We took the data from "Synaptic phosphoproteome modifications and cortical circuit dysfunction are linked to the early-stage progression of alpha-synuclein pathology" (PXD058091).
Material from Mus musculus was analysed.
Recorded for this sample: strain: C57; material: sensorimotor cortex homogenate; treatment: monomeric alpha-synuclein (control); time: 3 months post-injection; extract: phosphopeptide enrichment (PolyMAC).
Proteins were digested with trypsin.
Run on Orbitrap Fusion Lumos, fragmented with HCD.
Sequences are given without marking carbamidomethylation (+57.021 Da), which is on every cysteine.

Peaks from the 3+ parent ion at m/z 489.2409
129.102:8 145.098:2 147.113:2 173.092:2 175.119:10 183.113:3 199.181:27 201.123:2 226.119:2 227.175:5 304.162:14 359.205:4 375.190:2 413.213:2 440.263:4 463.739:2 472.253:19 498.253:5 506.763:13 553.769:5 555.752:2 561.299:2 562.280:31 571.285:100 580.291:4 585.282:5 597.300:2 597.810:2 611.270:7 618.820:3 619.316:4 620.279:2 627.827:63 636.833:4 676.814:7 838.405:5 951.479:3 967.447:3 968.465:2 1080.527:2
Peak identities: 175.12 y1 | 199.18 a2 | 227.18 b2 | 304.16 y2 | 359.21 y5(2+) | 463.74 y7-NH3(2+) | 472.25 y7(2+) | 506.76 y8-H3PO4(2+) | 555.75 y8(2+) | 561.30 y4 | 571.29 y9-H3PO4(2+) | 611.27 y9-H2O(2+) | 627.83 y10-H3PO4(2+) | 676.81 y10(2+)
Match: IIES[+79.9663]PERKEER - 99%
Modifications: phosphorylation on S4; Chemical formula: C58H101N18O24P; Explained intensity: 71%; Bond coverage: 8 of 10; From protein: Disks large-associated protein 2 (Dlgap2, Q8BJ42); Location: 980-990; Protein's organism: Mus musculus; Precursor neutral mass: 1464.701 Da